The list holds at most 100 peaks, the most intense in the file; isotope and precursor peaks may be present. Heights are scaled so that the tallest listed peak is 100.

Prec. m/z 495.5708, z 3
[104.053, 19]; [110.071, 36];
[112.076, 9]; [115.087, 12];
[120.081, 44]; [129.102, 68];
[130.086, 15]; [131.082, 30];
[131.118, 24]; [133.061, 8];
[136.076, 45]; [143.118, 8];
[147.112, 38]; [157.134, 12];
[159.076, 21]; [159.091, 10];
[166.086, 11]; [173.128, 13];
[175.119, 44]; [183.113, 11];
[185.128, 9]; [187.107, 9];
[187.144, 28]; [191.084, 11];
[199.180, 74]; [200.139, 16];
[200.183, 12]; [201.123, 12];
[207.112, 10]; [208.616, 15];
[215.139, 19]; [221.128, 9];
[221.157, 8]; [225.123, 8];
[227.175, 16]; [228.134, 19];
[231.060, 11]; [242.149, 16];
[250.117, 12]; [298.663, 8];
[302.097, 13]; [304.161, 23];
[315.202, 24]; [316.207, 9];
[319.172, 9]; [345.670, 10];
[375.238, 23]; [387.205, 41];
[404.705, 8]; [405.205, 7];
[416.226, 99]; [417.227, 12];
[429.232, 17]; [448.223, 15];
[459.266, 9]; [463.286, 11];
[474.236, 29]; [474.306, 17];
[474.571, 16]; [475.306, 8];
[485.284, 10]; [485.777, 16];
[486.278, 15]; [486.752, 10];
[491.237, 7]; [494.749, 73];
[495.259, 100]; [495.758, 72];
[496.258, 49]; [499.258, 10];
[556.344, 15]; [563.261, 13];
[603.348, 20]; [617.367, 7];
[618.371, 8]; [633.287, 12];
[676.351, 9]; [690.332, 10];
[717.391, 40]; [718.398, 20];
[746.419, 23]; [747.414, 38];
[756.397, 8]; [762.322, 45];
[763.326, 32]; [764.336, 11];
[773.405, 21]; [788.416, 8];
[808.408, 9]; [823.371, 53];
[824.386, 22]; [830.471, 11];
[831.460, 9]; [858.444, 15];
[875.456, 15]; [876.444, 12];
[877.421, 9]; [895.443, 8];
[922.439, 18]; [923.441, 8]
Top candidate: LRYGMSDVM(ox)PSGR - 99%
Formula: C61H101N19O20S2 | Precursor error: -0.4 ppm | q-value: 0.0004 | From protein: Pumilio homolog 1 (PUM1, Q14671) | Protein positions: 817-829 | Measured neutral mass: 1483.691 Da
Ion assignments: y4+ at 416.226; b7+ at 823.371; imm. Y at 136.076; y1+ at 175.119; precursor-CH4SO+++ at 474.236; imm. M at 104.053; b8+ at 922.439; precursor-CH4SO+++ iso1 at 474.571; y4++ at 208.616; y5+ at 563.261; y4+ iso1 at 417.227; b6-H2O++ at 345.670; y3+ at 319.172; b8+ iso1 at 923.441

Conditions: The origin of the sample is Homo sapiens. Experimental condition: strain: HEK293; material: cell lysate; extract: GFP-Trap affinity pull-down. Proteolysis: trypsin. Mass spectrometer: Q Exactive HF-X. Fragmentation method: HCD.